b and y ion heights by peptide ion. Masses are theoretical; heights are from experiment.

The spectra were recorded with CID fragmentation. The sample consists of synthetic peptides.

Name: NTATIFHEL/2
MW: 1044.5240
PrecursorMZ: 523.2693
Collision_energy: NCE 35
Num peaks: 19
216.10 55 b2
261.14 5 y2
287.14 17 b3
329.68 2 y5++
388.18 19 b4
393.20 3 b7++
398.20 16 y3
415.72 4 y7++
457.72 65 b8++
466.25 29 y8++
501.27 26 b5
545.27 62 y4
648.34 6 b6
658.36 32 y5
759.40 75 y6
785.39 10 b7
830.44 100 y7
914.44 9 b8
931.49 2 y8

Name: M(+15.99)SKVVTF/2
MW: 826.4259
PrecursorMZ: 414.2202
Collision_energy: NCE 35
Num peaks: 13
166.09 71 y1
235.07 3 b2
267.13 59 y2
331.68 17 b6++
340.70 1 y6++
363.17 3 b3
366.20 3 y3
462.24 5 b4
465.27 3 y4
561.31 55 b5
593.37 6 y5
662.35 100 b6
680.40 6 y6

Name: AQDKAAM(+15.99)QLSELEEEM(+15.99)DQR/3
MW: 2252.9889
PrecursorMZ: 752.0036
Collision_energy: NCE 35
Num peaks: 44
303.18 14 y2
315.13 1 b3
347.64 4 y5++
366.67 2 b7++
412.17 3 y6++
418.20 14 y3
430.70 5 b8++
443.22 6 b4
476.69 4 y7++
487.24 9 b9++
514.26 6 b5
530.76 16 b10++
533.23 10 y8++
565.24 28 y4
585.30 8 b6
595.28 39 b11++
597.75 3 y9++
641.27 2 y10++
651.82 52 b12++
694.28 41 y5
697.81 4 y11++
716.34 100 b13++
732.33 9 b7
780.86 43 b14++
823.33 50 y6
835.36 3 y13++
845.39 34 b15++
860.39 4 b8
870.87 4 y14++
906.39 2 y15++
918.90 43 b16++
952.37 44 y7
970.44 3 y16++
973.48 15 b9
976.42 30 b17++
1027.95 5 y17++
1040.45 45 b18++
1060.51 6 b10
1065.45 9 y8
1189.55 12 b11
1194.49 3 y9
1281.53 6 y10
1302.64 6 b12
1431.68 2 b13

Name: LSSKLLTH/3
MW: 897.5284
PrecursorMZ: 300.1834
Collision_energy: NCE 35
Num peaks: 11
129.07 1 y2++
156.08 4 y1
201.12 5 b2
242.15 3 y4++
257.12 2 y2
288.16 4 b3
349.71 26 y6++
370.21 3 y3
393.23 100 y7++
416.25 1 b4
483.29 2 y4

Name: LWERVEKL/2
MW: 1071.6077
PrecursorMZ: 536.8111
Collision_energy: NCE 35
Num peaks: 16
260.20 14 y2
300.17 27 b2
387.23 2 y6++
389.24 7 y3
407.22 3 b6++
429.21 4 b3
471.26 63 b7++
480.27 100 y7++
488.31 3 y4
585.31 7 b4
644.41 15 y5
684.38 23 b5
773.45 42 y6
813.43 80 b6
941.52 10 b7
959.53 9 y7

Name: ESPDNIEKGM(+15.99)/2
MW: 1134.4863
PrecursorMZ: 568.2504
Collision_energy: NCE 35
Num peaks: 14
223.07 4 y2
351.17 11 y3
411.69 1 y7++
460.21 100 y8++
480.21 46 y4
503.73 2 y9++
543.20 2 b5
593.30 17 y5
656.29 3 b6
707.34 7 y6
785.33 2 b7
822.37 1 y7
919.42 5 y8
970.45 1 b9

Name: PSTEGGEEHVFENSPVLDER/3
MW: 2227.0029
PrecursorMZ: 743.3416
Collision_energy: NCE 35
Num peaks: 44
286.14 3 b3
304.16 45 y2
364.70 9 y6++
408.22 2 y7++
415.18 10 b4
419.19 8 y3
462.69 59 b9++
472.20 1 b5
512.22 37 b10++
532.27 14 y4
585.76 16 b11++
603.29 3 y10++
631.34 10 y5
650.28 42 b12++
652.83 2 y11++
658.27 10 b7
707.30 32 b13++
721.36 14 y12++
728.39 94 y6
750.82 2 b14++
785.88 12 y13++
787.31 16 b8
799.34 5 b15++
815.43 29 y7
848.88 11 b16++
850.40 6 y14++
878.91 18 y15++
905.42 7 b17++
907.42 85 y16++
924.37 23 b9
929.47 38 y8
962.93 100 b18++
971.94 33 y17++
1022.47 99 y18++
1023.44 59 b10
1027.45 7 b19++
1058.51 38 y9
1065.98 69 y19++
1170.51 7 b11
1205.58 50 y10
1299.55 5 b12
1304.65 7 y11
1413.59 3 b13
1500.62 6 b14